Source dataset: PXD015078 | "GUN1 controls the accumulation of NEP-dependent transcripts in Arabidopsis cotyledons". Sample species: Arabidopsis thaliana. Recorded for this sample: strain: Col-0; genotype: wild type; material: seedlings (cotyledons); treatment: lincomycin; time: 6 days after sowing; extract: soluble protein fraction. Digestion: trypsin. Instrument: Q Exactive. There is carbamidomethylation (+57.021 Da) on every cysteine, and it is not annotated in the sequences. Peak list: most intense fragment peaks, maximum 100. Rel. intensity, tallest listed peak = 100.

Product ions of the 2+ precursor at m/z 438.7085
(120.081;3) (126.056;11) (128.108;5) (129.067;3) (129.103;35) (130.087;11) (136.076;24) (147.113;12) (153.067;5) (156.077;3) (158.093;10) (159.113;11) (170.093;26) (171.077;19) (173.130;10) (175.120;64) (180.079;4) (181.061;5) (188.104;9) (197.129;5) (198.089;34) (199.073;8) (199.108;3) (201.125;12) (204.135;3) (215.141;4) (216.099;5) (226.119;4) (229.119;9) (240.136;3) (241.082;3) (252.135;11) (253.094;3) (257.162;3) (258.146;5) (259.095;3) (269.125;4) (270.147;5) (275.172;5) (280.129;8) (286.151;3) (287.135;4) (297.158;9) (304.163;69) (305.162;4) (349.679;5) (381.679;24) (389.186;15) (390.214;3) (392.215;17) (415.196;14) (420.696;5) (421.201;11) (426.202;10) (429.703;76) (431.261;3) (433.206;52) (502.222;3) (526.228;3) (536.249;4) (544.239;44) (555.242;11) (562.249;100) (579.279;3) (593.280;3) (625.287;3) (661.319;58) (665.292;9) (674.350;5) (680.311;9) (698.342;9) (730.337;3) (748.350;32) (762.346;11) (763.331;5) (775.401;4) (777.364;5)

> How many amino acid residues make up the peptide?
A total of 7 residues.

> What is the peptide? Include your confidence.
QSVEEER
Confidence: 99%

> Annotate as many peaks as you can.
y1 (175.120), y2 (304.163), y3 (433.206), y4 (562.249), y5 (661.319), y6 (748.350), b2 (216.099), y1-NH3 (158.093), y2-H2O (286.151), y2-NH3 (287.135), y3-H2O (415.196), y4-H2O (544.239), y6-H2O (730.337), b2-H2O (198.089), b2-NH3 (199.073), b3-H2O (297.158), b4-H2O (426.202), b5-H2O (555.242), a2 (188.104), prec-H2O++ (429.703), int(VE-CO) (201.125), int(VE) (229.119), int(EE-H2O) (241.082), int(EE) (259.095)